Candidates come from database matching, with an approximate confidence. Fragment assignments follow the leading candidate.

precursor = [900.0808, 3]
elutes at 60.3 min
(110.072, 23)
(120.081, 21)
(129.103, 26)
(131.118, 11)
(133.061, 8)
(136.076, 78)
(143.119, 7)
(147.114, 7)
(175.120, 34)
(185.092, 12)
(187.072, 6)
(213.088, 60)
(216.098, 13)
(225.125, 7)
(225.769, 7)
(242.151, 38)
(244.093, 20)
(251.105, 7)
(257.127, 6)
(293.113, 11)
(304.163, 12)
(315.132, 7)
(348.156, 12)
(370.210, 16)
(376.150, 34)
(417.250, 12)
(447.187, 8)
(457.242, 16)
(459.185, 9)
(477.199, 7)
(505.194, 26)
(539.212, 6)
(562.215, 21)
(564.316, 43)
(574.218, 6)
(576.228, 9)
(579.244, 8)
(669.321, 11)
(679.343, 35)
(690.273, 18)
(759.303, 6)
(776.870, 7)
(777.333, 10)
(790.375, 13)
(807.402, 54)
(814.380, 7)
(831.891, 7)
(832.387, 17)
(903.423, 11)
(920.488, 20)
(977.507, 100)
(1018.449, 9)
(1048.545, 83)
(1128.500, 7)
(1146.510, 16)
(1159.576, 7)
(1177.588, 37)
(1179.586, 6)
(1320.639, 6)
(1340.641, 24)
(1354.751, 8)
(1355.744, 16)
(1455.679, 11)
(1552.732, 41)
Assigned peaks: 120.081 -> imm F, 136.076 -> imm Y, 175.120 -> y1, 185.092 -> int SP, 187.072 -> int AD, 213.088 -> int PD, 216.098 -> int QS, 225.125 -> b2-NH3, 242.151 -> b2, 244.093 -> int DQ, 257.127 -> int QQ, 293.113 -> int YE, 304.163 -> y2, 315.132 -> int ADQ, 370.210 -> b3, 376.150 -> int PDY, 417.250 -> y3, 447.187 -> int PDYA, 457.242 -> b4, 505.194 -> int PDYE, 562.215 -> int PDYAD, 564.316 -> y4, 576.228 -> int PDYEA, 669.321 -> b6, 679.343 -> y5, 690.273 -> int PDYADQ, 776.870 -> y13++, 790.375 -> y6-NH3, 807.402 -> y6, 814.380 -> b7-H2O, 831.891 -> y14-H2O++, 832.387 -> b7, 903.423 -> b8, 920.488 -> y7, 977.507 -> y8, 1018.449 -> b9, 1048.545 -> y9, 1128.500 -> b10-H2O, 1146.510 -> b10, 1159.576 -> y10-H2O, 1177.588 -> y10, 1340.641 -> y11, 1455.679 -> y12, 1552.732 -> y13
Likeliest peptide: IQQSPDYADQPDYEAGLQDFLER
How sure: 99%
Error: +0.4 ppm
Share of listed intensity explained: 84%
Bonds covered: 20 of 22
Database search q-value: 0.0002
Measured neutral mass: 2697.221 Da
Order not shown by the fragments: I1-Q2, P5-D6

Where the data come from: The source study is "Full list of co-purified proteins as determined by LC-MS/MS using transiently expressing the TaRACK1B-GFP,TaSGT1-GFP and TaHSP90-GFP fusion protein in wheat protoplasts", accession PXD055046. The specimen is from Triticum aestivum. Conditions of this sample: material: protoplasts; genotype: transient expression of TaSGT1-GFP; treatment: bait TaSGT1-GFP; time: 16 h after transfection; extract: immunoprecipitation eluate. Proteolytic enzyme: trypsin. Which fragmentation method? HCD.